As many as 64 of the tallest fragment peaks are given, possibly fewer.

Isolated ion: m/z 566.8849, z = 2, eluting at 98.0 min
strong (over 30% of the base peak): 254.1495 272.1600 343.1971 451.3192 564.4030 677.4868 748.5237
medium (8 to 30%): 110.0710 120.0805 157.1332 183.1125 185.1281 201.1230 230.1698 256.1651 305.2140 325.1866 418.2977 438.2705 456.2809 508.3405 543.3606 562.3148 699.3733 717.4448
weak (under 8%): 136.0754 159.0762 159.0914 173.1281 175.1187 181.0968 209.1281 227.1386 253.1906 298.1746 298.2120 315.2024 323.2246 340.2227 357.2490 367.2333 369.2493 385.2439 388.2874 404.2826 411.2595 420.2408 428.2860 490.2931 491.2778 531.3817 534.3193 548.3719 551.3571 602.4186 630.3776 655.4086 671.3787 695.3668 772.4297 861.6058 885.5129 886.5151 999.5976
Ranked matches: {"ISALALLK(tmtpro)": "secure"}
Modified residues: a TMTpro tag on K8; Formula: C47[13C]7H98N10[15N]2O13; Theoretical neutral mass: 1131.7552 Da; Matched intensity: 62%; Bond coverage: 6 of 7; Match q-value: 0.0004
Peak assignments:
157.1332  int AL-CO
159.0762  int SA
173.1281  a2
183.1125  b2-H2O
185.1281  int AL
201.1230  b2
254.1495  b3-H2O
256.1651  int ALA
272.1600  b3
298.2120  int LAL
305.2140  cleaved tag
343.1971  int SALA
357.2490  a4
367.2333  b4-H2O
369.2493  int ALAL
385.2439  b4
428.2860  a5
438.2705  b5-H2O
451.3192  y1
456.2809  b5
551.3571  b6-H2O
564.4030  y2
677.4868  y3
748.5237  y4
861.6058  y5

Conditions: Source organism: Mus musculus. Sample details: material: chondrocytes; extract: total protein (unenriched); fraction: 06. Peptides were produced with trypsin as the protease. Source instrument: Orbitrap Fusion Lumos.